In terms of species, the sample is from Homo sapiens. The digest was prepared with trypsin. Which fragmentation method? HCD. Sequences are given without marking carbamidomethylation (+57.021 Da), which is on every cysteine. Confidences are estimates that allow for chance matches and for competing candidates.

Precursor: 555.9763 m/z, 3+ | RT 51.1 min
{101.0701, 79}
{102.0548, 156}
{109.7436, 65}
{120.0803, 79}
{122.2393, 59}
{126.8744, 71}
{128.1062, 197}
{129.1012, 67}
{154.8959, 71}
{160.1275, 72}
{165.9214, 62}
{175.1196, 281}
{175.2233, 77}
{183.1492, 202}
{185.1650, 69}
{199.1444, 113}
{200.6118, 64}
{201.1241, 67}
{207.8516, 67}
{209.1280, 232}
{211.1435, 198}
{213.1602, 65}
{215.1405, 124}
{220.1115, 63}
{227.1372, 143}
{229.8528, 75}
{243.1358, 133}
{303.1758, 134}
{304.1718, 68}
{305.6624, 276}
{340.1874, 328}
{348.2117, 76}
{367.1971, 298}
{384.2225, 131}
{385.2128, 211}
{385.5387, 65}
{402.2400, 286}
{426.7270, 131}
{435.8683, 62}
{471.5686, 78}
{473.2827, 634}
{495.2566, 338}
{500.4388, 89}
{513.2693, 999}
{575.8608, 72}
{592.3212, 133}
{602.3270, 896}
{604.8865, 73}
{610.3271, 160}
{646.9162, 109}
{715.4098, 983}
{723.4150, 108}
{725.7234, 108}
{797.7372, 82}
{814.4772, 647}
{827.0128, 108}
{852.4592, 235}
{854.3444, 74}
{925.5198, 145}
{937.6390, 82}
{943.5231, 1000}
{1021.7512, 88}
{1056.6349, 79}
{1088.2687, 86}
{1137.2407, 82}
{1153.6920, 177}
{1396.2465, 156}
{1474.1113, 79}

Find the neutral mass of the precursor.
Taking the proton mass 1.00728 off the m/z and then multiplying by 3 gives 1664.907 Da.

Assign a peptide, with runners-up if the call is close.
(+42.01)-LAGTQPLEVLEAVQR (confidence 99%)

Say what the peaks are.
101.0701 imm Q; 102.0548 imm E; 128.1062 a1+; 175.1196 y1+; 183.1492 internal PL-CO; 185.1650 internal VL-CO; 199.1444 a2+; 209.1280 b2-H2O+; 211.1435 internal PL; 213.1602 internal VL; 215.1405 internal LE-CO; 227.1372 b2+; 243.1358 internal LE; 303.1758 y2+; 340.1874 internal PLE; 367.1971 b4-H2O+; 385.2128 b4+; 402.2400 y3+; 473.2827 y4+; 495.2566 b5-H2O+; 513.2693 b5+; 602.3270 y5+; 610.3271 b6+; 715.4098 y6+; 723.4150 b7+; 814.4772 y7+; 852.4592 b8+; 925.5198 y8-H2O+; 943.5231 y8+

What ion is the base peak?
Assignment for m/z 943.5231: y8+, i.e. the last 8 residues (EVLEAVQR), charge 1+.

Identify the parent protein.
Ubiquitin-like modifier-activating enzyme 1 (UBA1, P22314), residues 679 to 693.